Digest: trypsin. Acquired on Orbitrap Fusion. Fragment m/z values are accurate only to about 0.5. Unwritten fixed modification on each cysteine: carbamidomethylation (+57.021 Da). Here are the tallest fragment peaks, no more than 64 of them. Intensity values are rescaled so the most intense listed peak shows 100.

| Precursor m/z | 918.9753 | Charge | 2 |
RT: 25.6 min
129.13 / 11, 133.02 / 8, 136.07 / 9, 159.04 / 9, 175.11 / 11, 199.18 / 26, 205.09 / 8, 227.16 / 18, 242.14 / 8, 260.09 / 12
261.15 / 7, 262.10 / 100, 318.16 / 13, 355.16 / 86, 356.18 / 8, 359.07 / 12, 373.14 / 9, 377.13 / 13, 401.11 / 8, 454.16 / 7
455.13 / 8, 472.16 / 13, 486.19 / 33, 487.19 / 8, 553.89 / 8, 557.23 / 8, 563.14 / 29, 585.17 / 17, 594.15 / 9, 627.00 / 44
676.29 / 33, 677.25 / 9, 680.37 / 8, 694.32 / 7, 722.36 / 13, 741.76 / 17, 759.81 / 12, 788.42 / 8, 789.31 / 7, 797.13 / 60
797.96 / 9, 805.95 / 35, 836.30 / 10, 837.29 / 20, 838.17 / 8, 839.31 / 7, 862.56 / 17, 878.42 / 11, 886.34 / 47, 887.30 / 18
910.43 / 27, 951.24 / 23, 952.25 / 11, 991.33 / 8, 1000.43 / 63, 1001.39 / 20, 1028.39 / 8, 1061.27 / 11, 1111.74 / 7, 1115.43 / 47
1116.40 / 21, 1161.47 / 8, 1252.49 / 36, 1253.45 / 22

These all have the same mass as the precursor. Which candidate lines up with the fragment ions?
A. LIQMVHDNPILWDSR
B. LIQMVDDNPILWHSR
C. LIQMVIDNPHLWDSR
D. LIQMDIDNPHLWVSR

It's A: LIQMVHDNPILWDSR. Matched fragment ions of the b and y series: 23 for A, 14 for B, 17 for C and 11 for D.

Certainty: 99%
Fragment matches: 159.04 -> imm(W), 175.11 -> y1, 199.18 -> a2, 227.16 -> b2, 262.10 -> y2, 355.16 -> b3, 356.18 -> b3 isotope, 359.07 -> y3-H2O, 377.13 -> y3, 486.19 -> b4, 487.19 -> b4 isotope, 557.23 -> a5, 563.14 -> y4, 585.17 -> b5, 627.00 -> y10²⁺, 676.29 -> y5, 677.25 -> y5 isotope, 694.32 -> a6, 722.36 -> b6, 741.76 -> y12²⁺, 788.42 -> b13²⁺, 789.31 -> y6, 805.95 -> y13²⁺, 837.29 -> b7, 838.17 -> b7 isotope, 862.56 -> y14²⁺, 886.34 -> y7, 887.30 -> y7 isotope, 951.24 -> b8, 952.25 -> b8 isotope, 1000.43 -> y8, 1001.39 -> y8 isotope, 1115.43 -> y9, 1116.40 -> y9 isotope, 1161.47 -> b10, 1252.49 -> y10, 1253.45 -> y10 isotope